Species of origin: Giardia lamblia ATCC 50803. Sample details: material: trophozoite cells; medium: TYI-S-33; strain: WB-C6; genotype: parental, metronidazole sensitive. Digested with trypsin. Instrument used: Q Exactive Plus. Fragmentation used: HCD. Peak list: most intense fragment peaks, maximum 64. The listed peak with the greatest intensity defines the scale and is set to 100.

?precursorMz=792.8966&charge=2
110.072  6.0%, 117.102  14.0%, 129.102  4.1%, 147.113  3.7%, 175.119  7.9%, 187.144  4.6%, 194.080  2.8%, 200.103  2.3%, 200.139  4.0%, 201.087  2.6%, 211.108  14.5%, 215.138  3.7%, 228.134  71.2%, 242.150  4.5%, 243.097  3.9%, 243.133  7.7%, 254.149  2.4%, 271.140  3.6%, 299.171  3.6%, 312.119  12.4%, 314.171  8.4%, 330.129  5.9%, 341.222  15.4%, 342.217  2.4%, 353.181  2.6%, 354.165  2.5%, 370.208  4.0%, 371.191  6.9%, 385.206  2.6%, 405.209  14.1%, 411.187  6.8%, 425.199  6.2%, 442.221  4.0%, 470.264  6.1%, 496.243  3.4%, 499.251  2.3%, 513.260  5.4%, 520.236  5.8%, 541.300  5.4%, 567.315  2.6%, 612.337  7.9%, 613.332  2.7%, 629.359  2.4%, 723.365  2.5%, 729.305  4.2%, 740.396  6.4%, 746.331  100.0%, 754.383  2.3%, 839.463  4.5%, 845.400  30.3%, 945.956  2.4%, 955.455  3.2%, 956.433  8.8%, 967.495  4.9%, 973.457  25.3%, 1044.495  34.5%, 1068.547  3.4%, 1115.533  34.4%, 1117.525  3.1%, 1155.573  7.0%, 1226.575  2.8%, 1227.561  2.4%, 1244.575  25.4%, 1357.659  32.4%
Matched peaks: y1 at 175.119, y3 at 405.209, y4 at 520.236, y6 at 746.331, y7 at 845.400, y8 at 973.457, y9 at 1044.495, y10 at 1115.533, y11 at 1244.575, y12 at 1357.659, b2 at 228.134, b3 at 341.222, b4 at 470.264, b5 at 541.300, b6 at 612.337, b7 at 740.396, b8 at 839.463, y6-17 at 729.305, y8-18 at 955.455, y8-17 at 956.433, y11-18 at 1226.575, b2-17 at 211.108, b7-17 at 723.365, a2 at 200.139, internal-AQ at 200.103, internal-EA at 201.087, internal-LE-28 at 215.138, internal-QL at 242.150, internal-LE at 243.133, internal-AAQ at 271.140, internal-AQV at 299.171, internal-LEA at 314.171, internal-QLE-18 at 353.181, internal-AAQV at 370.208, internal-QLE at 371.191, internal-LEAA at 385.206
Best candidate: VQLEAAQVPEDTER - 0.99
Calculated mass: 1583.7791 Da; Precursor mass error: -0.3 ppm; Explained intensity: 80%; Precursor neutral mass: 1583.779 Da